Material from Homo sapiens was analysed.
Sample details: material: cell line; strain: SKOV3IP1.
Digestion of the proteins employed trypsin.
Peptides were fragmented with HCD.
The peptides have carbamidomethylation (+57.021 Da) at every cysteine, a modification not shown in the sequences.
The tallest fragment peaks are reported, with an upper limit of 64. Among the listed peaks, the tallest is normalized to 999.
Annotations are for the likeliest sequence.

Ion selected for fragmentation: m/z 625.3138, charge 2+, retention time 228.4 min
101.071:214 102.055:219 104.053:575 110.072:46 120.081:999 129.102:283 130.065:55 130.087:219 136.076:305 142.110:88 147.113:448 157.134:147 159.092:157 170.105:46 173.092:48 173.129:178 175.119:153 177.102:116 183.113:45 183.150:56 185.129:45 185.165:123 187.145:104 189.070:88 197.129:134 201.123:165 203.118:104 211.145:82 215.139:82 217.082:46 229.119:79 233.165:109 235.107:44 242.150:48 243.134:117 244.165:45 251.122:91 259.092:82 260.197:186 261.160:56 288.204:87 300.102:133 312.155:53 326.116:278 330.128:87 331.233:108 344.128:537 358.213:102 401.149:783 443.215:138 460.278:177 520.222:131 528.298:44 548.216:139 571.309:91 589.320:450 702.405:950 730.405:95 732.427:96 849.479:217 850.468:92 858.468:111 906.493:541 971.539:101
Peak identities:
147.113  y1
260.197  y2
331.233  y3
460.278  y4
589.320  y5
702.405  y6
849.479  y7
906.493  y8
344.128  b3
401.149  b4
548.216  b5
129.102  y1-H2O
130.087  y1-NH3
571.309  y5-H2O
326.116  b3-H2O
520.222  a5
157.134  int(AL-CO)
185.129  int(AL)
189.070  int(MG)
215.139  int(LE-CO)
233.165  int(FL-CO)
243.134  int(LE)
259.092  int(EE)
261.160  int(FL)
330.128  int(EEA)
443.215  int(LEEA)
101.071  Imm-Q
102.055  Imm-E
104.053  Imm-M
120.081  Imm-F
Possible peptides:
#1 [Gln->pyro-Glu]-QTMGFLEEALK (high, 99%)
Calculated monoisotopic mass: 1248.6060 Da
Matched intensity: 72%
Bond coverage: 8 of 10
Residues whose order the peaks leave open: Q1-M3